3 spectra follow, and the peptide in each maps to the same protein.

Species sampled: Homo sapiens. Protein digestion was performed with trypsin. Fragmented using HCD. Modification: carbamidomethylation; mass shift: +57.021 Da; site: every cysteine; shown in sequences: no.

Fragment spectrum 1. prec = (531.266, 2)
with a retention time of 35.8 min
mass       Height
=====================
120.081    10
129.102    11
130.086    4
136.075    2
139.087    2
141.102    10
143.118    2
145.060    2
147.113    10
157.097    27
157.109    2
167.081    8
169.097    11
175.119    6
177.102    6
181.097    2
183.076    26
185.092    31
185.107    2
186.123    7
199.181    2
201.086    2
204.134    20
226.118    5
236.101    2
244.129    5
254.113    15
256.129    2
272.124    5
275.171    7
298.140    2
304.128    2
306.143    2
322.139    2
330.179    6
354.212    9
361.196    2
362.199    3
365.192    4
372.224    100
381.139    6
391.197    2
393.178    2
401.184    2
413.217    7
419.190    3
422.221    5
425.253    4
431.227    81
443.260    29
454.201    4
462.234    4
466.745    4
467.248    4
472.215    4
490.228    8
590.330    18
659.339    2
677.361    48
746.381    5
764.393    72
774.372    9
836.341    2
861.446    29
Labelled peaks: 120.081 imm(F); 129.102 y1-H2O; 130.086 y1-NH3; 141.102 int. AP-CO; 147.113 y1; 157.097 int. PS-CO; 167.081 int. PS-H2O; 169.097 int. AP; 183.076 b2-H2O; 185.092 int. PS; 186.123 y2-H2O; 201.086 b2; 204.134 y2; 226.118 int. PAG; 254.113 int. PSS-H2O; 256.129 int. APS; 272.124 int. PSS; 275.171 y3; 298.140 b3; 304.128 int. SSF-H2O; 306.143 int. SFA; 322.139 int. SSF; 330.179 y7-H2O 2+; 354.212 y4-H2O; 372.224 y4; 393.178 int. SSFA; 419.190 int. PSSF; 422.221 y9-H2O 2+; 431.227 y9 2+; 443.260 y5; 466.745 y10 2+; 467.248 y10 2+ isotope; 490.228 int. PSSFA; 590.330 y6; 677.361 y7; 746.381 y8-H2O; 764.393 y8; 861.446 y9
Assignment: [Acetyl]-SAPSSFAPAGK
Confidence in the match: firm
Other possibilities: none

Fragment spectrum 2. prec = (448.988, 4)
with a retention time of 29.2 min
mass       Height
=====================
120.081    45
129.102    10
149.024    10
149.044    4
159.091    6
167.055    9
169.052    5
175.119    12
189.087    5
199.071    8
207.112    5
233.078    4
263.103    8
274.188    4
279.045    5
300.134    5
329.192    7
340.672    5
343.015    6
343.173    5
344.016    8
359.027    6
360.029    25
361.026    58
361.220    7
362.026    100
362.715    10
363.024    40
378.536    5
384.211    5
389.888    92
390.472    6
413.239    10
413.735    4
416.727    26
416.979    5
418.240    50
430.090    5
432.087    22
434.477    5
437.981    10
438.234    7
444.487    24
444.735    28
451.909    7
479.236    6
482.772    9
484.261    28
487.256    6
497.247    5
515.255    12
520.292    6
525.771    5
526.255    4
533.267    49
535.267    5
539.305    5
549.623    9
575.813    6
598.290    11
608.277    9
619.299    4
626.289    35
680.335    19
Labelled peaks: 159.091 imm(W); 175.119 y1; 329.192 y3; 343.173 b3; 362.715 y7 2+; 389.888 y10 3+; 413.239 y8 2+; 416.727 y15 4+; 416.979 y15 4+ isotope; 444.487 precursor-H2O 4+; 444.735 precursor-NH3 4+; 451.909 y12 3+; 479.236 b5-H2O; 482.772 y9-NH3 2+; 484.261 y13 3+; 497.247 b5; 526.255 b9-H2O 2+; 535.267 b9 2+; 539.305 y5-NH3; 575.813 y10-NH3 2+; 598.290 a6; 608.277 b6-H2O; 626.289 b6
Assignment: EGRPGEWRTPAARGPR
Confidence in the match: firm
Other possibilities: none

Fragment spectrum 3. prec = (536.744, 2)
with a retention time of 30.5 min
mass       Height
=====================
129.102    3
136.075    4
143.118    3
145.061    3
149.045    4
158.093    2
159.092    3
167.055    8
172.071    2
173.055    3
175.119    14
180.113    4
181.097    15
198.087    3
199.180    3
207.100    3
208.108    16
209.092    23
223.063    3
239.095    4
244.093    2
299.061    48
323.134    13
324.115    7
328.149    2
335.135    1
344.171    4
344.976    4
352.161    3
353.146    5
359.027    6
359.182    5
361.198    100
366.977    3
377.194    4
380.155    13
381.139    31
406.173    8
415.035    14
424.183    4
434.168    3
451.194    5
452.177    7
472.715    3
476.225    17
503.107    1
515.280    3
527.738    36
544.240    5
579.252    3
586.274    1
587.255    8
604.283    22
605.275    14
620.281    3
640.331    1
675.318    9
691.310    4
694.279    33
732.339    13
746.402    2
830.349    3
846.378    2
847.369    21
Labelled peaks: 145.061 int. N[Deamidated]G-CO; 158.093 y1-NH3; 159.092 imm(W); 173.055 int. N[Deamidated]G; 175.119 y1; 208.108 b2-H2O; 209.092 b2-NH3; 244.093 int. QD; 323.134 b3-H2O; 324.115 b3-NH3; 344.171 y2-NH3; 361.198 y2; 380.155 b4-H2O; 381.139 b4-NH3; 424.183 y7 2+; 451.194 b5-H2O; 452.177 b5-NH3; 472.715 y8 2+; 476.225 y3; 527.738 precursor-H2O 2+; 579.252 b6-H2O; 586.274 y4-H2O; 587.255 y4-NH3; 604.283 y4; 675.318 y5; 694.279 b7-H2O; 732.339 y6; 830.349 y7-NH3; 847.369 y7
Assignment: QPN[Deamidated]GAQDWR
Confidence in the match: firm
Other possibilities: none

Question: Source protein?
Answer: Proline and serine-rich protein 2 (PROSER2, Q86WR7).

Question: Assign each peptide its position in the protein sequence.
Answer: EGRPGEWRTPAARGPR (219-234), SAPSSFAPAGK (354-364), QPNGAQDWR (388-396).

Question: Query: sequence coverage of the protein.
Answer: 8% coverage, from 36 of 435 residues.